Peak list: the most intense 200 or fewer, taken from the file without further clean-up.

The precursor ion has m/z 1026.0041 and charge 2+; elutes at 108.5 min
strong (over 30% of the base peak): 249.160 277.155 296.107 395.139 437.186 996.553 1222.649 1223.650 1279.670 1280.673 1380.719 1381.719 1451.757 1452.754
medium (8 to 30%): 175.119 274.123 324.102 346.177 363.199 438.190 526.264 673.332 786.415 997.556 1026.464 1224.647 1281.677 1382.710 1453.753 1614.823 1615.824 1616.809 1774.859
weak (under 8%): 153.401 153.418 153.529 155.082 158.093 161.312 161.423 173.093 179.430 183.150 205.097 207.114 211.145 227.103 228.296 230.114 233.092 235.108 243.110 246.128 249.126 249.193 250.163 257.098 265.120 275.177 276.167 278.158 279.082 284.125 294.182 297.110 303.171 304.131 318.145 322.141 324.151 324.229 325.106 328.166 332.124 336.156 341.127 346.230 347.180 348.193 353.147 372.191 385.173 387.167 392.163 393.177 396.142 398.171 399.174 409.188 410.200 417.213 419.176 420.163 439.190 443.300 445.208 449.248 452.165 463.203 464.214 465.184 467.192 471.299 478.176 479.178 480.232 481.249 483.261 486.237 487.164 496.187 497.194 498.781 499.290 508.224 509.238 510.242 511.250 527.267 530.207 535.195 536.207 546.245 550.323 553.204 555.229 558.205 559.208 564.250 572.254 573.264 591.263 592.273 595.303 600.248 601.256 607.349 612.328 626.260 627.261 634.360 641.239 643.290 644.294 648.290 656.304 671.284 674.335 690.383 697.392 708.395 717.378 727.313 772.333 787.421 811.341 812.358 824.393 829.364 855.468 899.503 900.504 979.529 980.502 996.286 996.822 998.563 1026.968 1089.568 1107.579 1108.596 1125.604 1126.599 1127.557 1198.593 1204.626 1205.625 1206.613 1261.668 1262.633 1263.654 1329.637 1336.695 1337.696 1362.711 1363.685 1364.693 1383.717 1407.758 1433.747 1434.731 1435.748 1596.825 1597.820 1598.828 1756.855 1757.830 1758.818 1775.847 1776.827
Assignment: YLC[+57.0215]YATGPEPLLFYSTR
Conf.: 99%
PTMs: carbamidomethylation on C3 | Backbone bonds with an ion: 15 of 16 | Neutral mass: 2049.994 Da | Order not fixed by the main ion series: Y1-L2
Peaks accounted for:
mz,ion
155.082,internal-GP
158.093,y1-NH3
173.093,internal-AT
175.119,y1
183.150,internal-PL-CO
207.114,internal-YA-CO
211.145,internal-PL
227.103,internal-PE
230.114,internal-ATG
235.108,internal-YA
246.128,internal-LC[+57.0215]-CO
249.160,a2
250.163,a2 isotope
274.123,internal-LC[+57.0215]
276.167,y2
277.155,b2
278.158,b2 isotope
284.125,internal-GPE
296.107,internal-C[+57.0215]Y-CO
297.110,internal-C[+57.0215]Y-CO isotope
318.145,internal-YAT-H2O
324.102,internal-C[+57.0215]Y
324.229,internal-PLL
325.106,internal-C[+57.0215]Y isotope
336.156,internal-YAT
346.177,y3-NH3
347.180,y3-NH3 isotope
363.199,y3
385.173,internal-TGPE
393.177,internal-YATG
395.139,internal-C[+57.0215]YA
396.142,internal-C[+57.0215]YA isotope
398.171,internal-FYS
399.174,internal-FYS isotope
409.188,a3
419.176,b3-H2O
437.186,b3
438.190,b3 isotope
439.190,b3 2nd isotope
471.299,internal-PLLF
496.187,internal-C[+57.0215]YAT
497.194,internal-C[+57.0215]YAT isotope
498.781,y8^2
508.224,internal-LC[+57.0215]YA
509.238,y4-NH3
510.242,y4-NH3 isotope
526.264,y4
527.267,y4 isotope
550.323,internal-PEPLL
572.254,a4
600.248,b4
601.256,b4 isotope
634.360,internal-PLLFY
643.290,a5
644.294,a5 isotope
656.304,y5-NH3
671.284,b5
673.332,y5
674.335,y5 isotope
697.392,internal-PEPLLF
717.378,y13-H2O^2
772.333,b6
786.415,y6
787.421,y6 isotope
811.341,b7-H2O
829.364,b7
899.503,y7
900.504,y7 isotope
979.529,y8-NH3
996.553,y8
997.556,y8 isotope
998.563,y8 2nd isotope
1107.579,y9-H2O
1125.604,y9
1126.599,y9 isotope
1205.625,y10-NH3
1222.649,y10
1223.650,y10 isotope
1224.647,y10 2nd isotope
1261.668,y11-H2O
1262.633,y11-NH3
1279.670,y11
1280.673,y11 isotope
1281.677,y11 2nd isotope
1362.711,y12-H2O
1363.685,y12-NH3
1364.693,y12-NH3 isotope
1380.719,y12
1381.719,y12 isotope
1433.747,y13-H2O
1434.731,y13-NH3
1451.757,y13
1452.754,y13 isotope
1453.753,y13 2nd isotope
1614.823,y14
1615.824,y14 isotope
1756.855,y15-H2O
1757.830,b15-H2O
1774.859,y15

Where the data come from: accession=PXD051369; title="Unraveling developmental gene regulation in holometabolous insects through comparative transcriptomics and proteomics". The biological material was derived from Bombyx mori. Conditions of this sample: material: whole animal; time: egg, freshly laid (white); stage: egg. The protease here was trypsin. Instrument used: Orbitrap Exploris 480. Fragmentation used: HCD.